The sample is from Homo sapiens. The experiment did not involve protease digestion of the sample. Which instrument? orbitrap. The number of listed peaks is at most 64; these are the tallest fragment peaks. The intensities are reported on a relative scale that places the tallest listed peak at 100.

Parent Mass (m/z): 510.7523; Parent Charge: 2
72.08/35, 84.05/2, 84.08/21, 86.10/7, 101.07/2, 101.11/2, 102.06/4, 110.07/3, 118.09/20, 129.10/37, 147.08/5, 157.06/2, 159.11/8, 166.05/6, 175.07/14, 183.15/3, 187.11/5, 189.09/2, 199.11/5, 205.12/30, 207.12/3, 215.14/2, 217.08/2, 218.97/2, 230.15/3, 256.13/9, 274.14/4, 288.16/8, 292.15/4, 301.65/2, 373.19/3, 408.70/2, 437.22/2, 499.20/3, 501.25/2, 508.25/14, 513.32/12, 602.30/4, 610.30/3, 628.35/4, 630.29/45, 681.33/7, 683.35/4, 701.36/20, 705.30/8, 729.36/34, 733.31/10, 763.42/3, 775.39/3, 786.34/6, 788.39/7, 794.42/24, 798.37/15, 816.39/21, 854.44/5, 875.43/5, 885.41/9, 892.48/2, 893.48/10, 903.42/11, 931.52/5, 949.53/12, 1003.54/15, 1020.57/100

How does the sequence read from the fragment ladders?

Since the precursor at m/z 510.7523 has charge 2+, its neutral mass is 1019.490 Da.

y series read C-terminus first; origin at water plus a proton (19.018):
y1 118.09: +99.07 = V
y2 205.12: +87.03 = S
y3 292.15: +87.03 = S
From: last y ion; to: whole peptide (MH+); difference: 728.35 = residues left unassigned

b series read N-terminus first; origin at a proton (1.007):
b2 217.08: +216.07 = a gap consistent with D + T, or E + S
b3 373.19: +156.11 = R
b4 501.25: +128.06 = Q
b5 630.29: +129.04 = E
b6 729.36: +99.07 = V
b7 816.39: +87.03 = S
b8 903.42: +87.03 = S
Spacing between the final b ion and MH+ minus water: 99.07 = V

The steps fix <gap 216.07>RQEVSSV, where a mass stands for residues that they leave open.

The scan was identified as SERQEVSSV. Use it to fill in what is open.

SE weighs 216.075, for the gap of 216.07.
The peptide's calculated mass is 1019.488 Da.

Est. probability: 99%
Matched peaks:
72.08,Imm-V
84.05,Imm-E-H2O
101.07,Imm-Q
102.06,Imm-E
118.09,y1
187.11,y2-H2O
189.09,a2
205.12,y2
217.08,b2
274.14,y3-H2O
292.15,y3
373.19,b3
408.70,b7^2
501.25,b4
602.30,a5
630.29,b5
701.36,a6
729.36,b6
798.37,b7-H2O
816.39,b7
875.43,a8
885.41,b8-H2O
903.42,b8